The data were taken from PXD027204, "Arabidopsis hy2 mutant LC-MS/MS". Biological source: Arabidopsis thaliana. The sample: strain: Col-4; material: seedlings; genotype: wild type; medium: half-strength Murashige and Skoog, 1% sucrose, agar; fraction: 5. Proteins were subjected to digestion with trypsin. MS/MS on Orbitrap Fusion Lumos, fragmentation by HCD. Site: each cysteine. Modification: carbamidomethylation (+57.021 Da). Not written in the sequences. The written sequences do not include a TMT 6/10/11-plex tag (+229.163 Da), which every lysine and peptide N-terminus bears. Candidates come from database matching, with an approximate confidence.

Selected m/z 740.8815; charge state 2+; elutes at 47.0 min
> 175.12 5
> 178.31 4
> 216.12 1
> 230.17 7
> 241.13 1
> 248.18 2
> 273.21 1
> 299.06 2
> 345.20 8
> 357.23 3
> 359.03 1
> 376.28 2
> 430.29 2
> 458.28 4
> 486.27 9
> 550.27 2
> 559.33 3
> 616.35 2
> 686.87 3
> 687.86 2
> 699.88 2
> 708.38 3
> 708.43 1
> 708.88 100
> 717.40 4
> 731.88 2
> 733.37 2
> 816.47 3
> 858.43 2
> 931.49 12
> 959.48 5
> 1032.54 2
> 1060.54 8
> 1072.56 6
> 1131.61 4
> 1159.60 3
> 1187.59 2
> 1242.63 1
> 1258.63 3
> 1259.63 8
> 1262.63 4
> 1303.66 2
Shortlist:
- DITGTVDEVM(+15.99)R [0.99]
Precursor error: +2.9 ppm; Neutral mass: 1479.748 Da; Order not fixed by the main ion series: none
Fragment ions: 175.12 y1, 230.17 intact tag, 345.20 b1, 357.23 y3-CH4SO, 430.29 a2, 458.28 b2, 486.27 y4-CH4SO, 550.27 y4, 559.33 b3, 616.35 b4, 708.88 p-CH4SO++, 717.40 b5, 731.88 p-H2O++, 816.47 b6, 858.43 y8-CH4SO, 931.49 b7, 959.48 y9-CH4SO, 1032.54 a8, 1060.54 b8, 1072.56 y10-CH4SO, 1131.61 a9, 1159.60 b9